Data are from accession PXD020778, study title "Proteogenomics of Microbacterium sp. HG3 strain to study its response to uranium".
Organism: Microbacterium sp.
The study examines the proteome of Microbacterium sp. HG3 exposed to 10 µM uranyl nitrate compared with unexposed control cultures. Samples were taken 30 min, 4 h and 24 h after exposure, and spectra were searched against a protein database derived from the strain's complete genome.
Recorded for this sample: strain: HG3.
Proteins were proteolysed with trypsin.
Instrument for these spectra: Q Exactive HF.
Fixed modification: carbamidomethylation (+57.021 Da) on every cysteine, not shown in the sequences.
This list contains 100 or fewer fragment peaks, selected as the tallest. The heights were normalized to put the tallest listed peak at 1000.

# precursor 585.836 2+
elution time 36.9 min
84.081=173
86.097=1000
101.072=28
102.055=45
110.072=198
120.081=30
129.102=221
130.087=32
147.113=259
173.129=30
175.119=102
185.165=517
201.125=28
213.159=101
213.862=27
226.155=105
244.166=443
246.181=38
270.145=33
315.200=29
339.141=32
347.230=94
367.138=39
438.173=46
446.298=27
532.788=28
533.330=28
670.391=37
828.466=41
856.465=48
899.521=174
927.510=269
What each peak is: 147.113: y1 +K | 244.166: y2 +P | 315.200: y3 +A | 670.391: b6 | 856.465: b7 +W | 927.510: b8 +A | 129.102: y1-H2O | 130.087: y1-NH3 | 226.155: y2-H2O | 84.081: K-NH3 immonium | 86.097: L/I immonium | 102.055: E immonium
Candidate: LRTELGWAPK (90%)
Calculated monoisotopic mass: 1169.6557 Da
Share of listed intensity explained: 62%
Bonds covered: 4 of 9
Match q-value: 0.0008